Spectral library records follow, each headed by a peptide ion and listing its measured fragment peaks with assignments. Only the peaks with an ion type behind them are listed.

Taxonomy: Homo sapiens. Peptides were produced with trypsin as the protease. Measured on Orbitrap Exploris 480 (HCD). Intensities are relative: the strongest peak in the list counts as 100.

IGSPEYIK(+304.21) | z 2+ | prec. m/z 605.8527
136.075	7	imm(Y)
157.097	6	int SP-CO
167.081	4	int SP-H2O
171.112	14	b2
185.092	7	int SP
199.107	28	int PE-CO
227.102	51	int PE
240.134	3	b3-H2O
258.144	3	b3
296.123	11	int SPE-H2O
305.214	10	intact tag
314.134	9	int SPE
371.155	3	int GSPE
390.165	25	int PEY
451.319	100	y1
468.278	3	y5-H2O(2+)
477.197	3	int SPEY
477.283	10	y5(2+)
564.402	63	y2
727.465	60	y3
838.497	7	y4-H2O
856.507	24	y4
953.559	7	y5
Estimated probability: 99%

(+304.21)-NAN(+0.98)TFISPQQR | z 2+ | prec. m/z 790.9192
120.081	2	imm(F)
158.092	2	y1-NH3
175.118	13	y1
226.118	5	int PQ
286.150	4	y2-NH3
303.176	2	y2
305.214	4	intact tag
354.176	4	int PQQ
391.262	2	a1
419.256	11	b1
462.298	3	a2
490.293	6	b2
511.261	13	y4-NH3
528.287	9	y4
598.293	5	y5-NH3
605.320	27	b3
615.319	8	y5
706.367	6	b4
728.403	4	y6
781.913	4	p-H2O(2+)
782.405	6	p-NH3(2+)
825.439	2	a5
853.435	9	b5
875.471	5	y7
938.525	2	a6
958.510	2	y8-H2O
959.492	3	y8-NH3
966.519	8	b6
976.518	100	y8
1035.540	3	b7-H2O
1053.551	7	b7
1073.534	3	y9-H2O
1074.523	3	y9-NH3
1091.546	16	y9
1162.582	7	y10
Estimated probability: 99%

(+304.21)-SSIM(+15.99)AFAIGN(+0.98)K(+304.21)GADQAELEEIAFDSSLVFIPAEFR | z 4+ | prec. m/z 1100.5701
120.080	30	imm(F)
175.118	9	y1
215.138	5	int EL-CO
243.133	9	int EL
259.091	7	int EE
263.102	4	int FD
298.138	5	int PAE
322.186	21	y2
334.139	4	int AFD
354.164	5	int ELE-H2O
372.175	10	int ELE
592.360	8	b3
602.291	10	y5-NH3
619.317	100	y5
732.401	34	y6
739.395	8	b4
810.432	20	b5
873.488	40	b11(2+)
879.469	63	y7
901.999	9	b12(2+)
937.517	25	b13(2+)
957.500	11	b6
978.537	48	y8
995.030	21	b14(2+)
1028.537	21	b7
1059.059	18	b15(2+)
1091.622	15	y9
1094.578	18	b16(2+)
1141.622	13	b8
1159.099	34	b17(2+)
1178.655	10	y10
1215.641	14	b18(2+)
1248.667	5	y11-NH3
1265.685	12	y11
1280.163	12	b19(2+)
1336.180	3	b20-NH3(2+)
1344.684	24	b20(2+)
1380.712	11	y12
1401.226	8	b21(2+)
1436.744	6	b22(2+)
1527.779	11	y13
1598.816	7	y14
Estimated probability: 90%

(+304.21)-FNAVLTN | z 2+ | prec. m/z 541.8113
120.080	2	imm(F)
187.144	8	int LT-CO
215.138	10	int LT
216.097	6	y2-H2O
217.081	16	y2-NH3
234.108	31	y2
305.214	5	intact tag
329.182	5	y3-H2O
347.192	2	y3
424.287	3	a1
452.282	12	b1
538.328	2	a2
566.324	51	b2
609.367	23	a3
637.362	100	b3
708.435	14	a4
719.406	2	b4-NH3
736.430	58	b4
849.515	11	b5
Estimated probability: 95%

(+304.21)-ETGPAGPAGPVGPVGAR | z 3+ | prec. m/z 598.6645
141.102	20	int PA-CO
155.081	31	int GP
158.092	5	y1-NH3
169.097	19	int PA
169.133	28	int PV-CO
175.119	23	y1
197.128	9	int PV
226.118	28	int GPA
254.149	9	int GPV
283.140	7	int GPAG
303.177	8	y3
305.214	18	intact tag
311.171	5	int GPVG
376.723	7	y8(2+)
434.256	17	b1
482.271	4	y5-NH3
489.280	4	y11(2+)
499.298	22	y5
517.293	5	b2-H2O
535.304	11	b2
539.291	8	y6-NH3
556.319	72	y6
574.314	20	b3-H2O
592.325	89	b3
655.387	23	y7
689.378	4	b4
732.420	22	a5
735.414	5	y8-NH3
742.403	4	b5-H2O
752.440	98	y8
760.414	40	b5
789.442	4	a6
792.434	6	y9-NH3
809.461	86	y9
817.435	100	b6
880.498	42	y10
977.551	27	y11
985.525	6	b8
1034.576	13	y12
1042.543	10	b9
1105.611	7	y13
Estimated probability: 99%